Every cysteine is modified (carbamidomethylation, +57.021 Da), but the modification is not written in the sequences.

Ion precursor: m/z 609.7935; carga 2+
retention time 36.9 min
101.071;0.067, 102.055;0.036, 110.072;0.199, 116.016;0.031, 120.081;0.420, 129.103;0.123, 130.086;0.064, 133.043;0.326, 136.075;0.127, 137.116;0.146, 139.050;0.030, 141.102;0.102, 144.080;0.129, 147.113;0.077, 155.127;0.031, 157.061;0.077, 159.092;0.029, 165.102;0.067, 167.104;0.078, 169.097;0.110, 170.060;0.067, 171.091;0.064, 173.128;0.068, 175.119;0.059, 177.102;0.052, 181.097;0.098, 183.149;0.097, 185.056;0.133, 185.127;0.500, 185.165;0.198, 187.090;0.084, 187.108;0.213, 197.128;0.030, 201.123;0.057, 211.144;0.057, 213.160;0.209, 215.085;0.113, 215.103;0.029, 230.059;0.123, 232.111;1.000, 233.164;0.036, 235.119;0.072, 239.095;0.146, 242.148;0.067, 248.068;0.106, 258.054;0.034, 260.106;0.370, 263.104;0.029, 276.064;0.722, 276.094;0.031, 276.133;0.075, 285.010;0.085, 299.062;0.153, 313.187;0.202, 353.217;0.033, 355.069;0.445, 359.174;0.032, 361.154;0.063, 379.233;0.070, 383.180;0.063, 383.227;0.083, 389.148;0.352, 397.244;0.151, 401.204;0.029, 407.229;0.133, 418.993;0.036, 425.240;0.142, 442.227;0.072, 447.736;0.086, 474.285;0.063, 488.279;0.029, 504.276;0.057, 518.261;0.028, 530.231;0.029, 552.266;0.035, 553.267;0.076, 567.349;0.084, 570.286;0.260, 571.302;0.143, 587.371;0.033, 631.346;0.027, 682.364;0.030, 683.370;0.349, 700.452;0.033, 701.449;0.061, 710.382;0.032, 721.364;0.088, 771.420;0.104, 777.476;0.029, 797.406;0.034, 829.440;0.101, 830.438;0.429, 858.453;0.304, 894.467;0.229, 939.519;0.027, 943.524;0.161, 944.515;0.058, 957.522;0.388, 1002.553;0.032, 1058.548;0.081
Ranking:
* CDLFIQEGAR(+10.01) 99%
Modifications: a heavy SILAC label on R10
Molecular formula: C45[13C]6H81N11[15N]4O17S
Theoretical neutral mass: 1217.5738 Da
Explained intensity: 33%
Bond coverage: 8 of 9
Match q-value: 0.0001
Measured neutral mass: 1217.572 Da
Stretches of unproven order: G8-A9
Annotation: 276.064: b2 | 185.127: y1 | 830.438: y7 | 120.081: immonium F | 389.148: b3 | 683.370: y6 | 133.043: a1 | 570.286: y5 | 313.187: y3 | 943.524: y8 | 248.068: a2 | 1058.548: y9 | 442.227: y4 | 101.071: immonium Q | 361.154: a3 | 102.055: immonium E | 258.054: b2-H2O | 518.261: int FIQE

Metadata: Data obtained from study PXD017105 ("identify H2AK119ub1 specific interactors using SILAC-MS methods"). The sample comes from Homo sapiens. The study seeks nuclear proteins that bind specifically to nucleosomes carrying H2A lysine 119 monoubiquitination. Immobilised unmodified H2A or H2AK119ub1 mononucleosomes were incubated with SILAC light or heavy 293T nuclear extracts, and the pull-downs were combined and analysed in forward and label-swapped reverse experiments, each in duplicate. The sample: strain: HEK293T; material: nuclear extract pull-down; extract: mononucleosome pull-down, in-gel digest; bait: H2AK119ub1 mononucleosome and unmodified H2A mononucleosome mixed. Cleaved with trypsin. These are HCD spectra acquired on Q Exactive.